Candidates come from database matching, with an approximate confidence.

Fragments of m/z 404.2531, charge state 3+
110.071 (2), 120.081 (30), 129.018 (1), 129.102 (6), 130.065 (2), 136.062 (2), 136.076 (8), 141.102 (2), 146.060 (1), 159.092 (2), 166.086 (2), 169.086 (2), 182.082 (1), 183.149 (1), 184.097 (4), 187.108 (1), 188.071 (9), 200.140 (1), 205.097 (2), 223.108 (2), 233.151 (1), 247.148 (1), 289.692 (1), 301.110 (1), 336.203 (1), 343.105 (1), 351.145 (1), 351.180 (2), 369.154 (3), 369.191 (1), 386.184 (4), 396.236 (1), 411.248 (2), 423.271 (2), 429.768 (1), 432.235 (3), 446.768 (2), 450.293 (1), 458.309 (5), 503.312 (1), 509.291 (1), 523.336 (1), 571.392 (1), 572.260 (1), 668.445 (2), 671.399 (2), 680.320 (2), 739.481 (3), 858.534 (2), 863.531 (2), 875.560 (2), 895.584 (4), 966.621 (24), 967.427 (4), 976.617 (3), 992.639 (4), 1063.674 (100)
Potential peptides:
* FPARAPLLRVA, probability 0.99
Calculated mass: 1209.7346 Da; Precursor error: +2.4 ppm; Bonds covered: 7 of 10; Source protein: Transmembrane protein 87B (TMEM87B, Q96K49); Protein positions: 19-29; Measured neutral mass: 1209.737 Da; Residues the ladder does not order: L8-A11
Fragment assignments: 458.309 -> y4, 571.392 -> y5, 668.445 -> y6, 739.481 -> y7, 895.584 -> y8, 966.621 -> y9, 1063.674 -> y10, 396.236 -> internal PARA, 120.081 -> immonium F

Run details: Origin (species): Homo sapiens. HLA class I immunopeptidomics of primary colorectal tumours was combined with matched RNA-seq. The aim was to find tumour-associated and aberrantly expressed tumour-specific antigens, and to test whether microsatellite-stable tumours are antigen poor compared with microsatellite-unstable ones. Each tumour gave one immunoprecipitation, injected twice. These peptides were analyzed without prior protease digestion. The instrument was Orbitrap Ascend.